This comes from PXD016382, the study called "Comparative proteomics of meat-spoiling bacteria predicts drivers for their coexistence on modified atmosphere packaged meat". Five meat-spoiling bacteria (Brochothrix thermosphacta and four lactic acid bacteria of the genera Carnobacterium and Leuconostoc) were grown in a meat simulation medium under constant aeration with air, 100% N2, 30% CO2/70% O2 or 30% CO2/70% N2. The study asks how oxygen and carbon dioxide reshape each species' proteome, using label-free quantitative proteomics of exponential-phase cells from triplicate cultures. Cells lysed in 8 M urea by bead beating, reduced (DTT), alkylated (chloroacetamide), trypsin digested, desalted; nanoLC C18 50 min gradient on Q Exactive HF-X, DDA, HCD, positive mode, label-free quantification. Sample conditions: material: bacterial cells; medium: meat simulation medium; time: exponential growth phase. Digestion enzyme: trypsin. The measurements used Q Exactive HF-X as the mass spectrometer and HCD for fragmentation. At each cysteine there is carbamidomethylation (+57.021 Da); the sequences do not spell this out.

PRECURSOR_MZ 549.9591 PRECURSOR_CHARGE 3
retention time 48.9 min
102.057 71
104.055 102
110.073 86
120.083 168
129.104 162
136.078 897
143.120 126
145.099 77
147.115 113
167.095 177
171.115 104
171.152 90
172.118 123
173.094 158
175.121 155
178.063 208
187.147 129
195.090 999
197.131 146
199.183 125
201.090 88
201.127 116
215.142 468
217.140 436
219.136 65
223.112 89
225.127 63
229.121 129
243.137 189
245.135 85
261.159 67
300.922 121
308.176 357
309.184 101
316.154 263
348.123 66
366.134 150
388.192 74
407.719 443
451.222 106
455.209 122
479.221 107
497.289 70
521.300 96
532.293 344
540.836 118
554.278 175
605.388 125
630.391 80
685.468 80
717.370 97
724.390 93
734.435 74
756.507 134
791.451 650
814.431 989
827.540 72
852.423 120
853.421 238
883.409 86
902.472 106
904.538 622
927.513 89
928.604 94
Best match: ELYSDIIPGYHVNK (99%)
Mods: none; Formula: C76H114N18O23; Theoretical neutral mass: 1646.8304 Da; Precursor error: +15.2 ppm; Bonds covered: 7 of 13; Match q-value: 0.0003; Protein: MmcQ/YjbR family DNA-binding protein (RAK27_09420, A0AAW9JQX5); Species: Carnobacterium maltaromaticum; Residues the ladder does not order: E1-L2, Y3-I6, G9-Y10, H11-V12
Fragment ions: 102.057 [a1] | 110.073 [immonium H] | 129.104 [y1-H2O] | 136.078 [immonium Y] | 147.115 [y1] | 215.142 [a2] | 225.127 [b2-H2O] | 243.137 [b2] | 261.159 [y2] | 316.154 [int(SDI)] | 348.123 [int(YSD-H2O)] | 366.134 [int(YSD)] | 388.192 [b3-H2O] | 407.719 [y7++] | 455.209 [int(PGYH)] | 479.221 [int(LYSD)] | 497.289 [y4] | 554.278 [int(PGYHV)] | 717.370 [y6] | 814.431 [y7] | 927.513 [y8]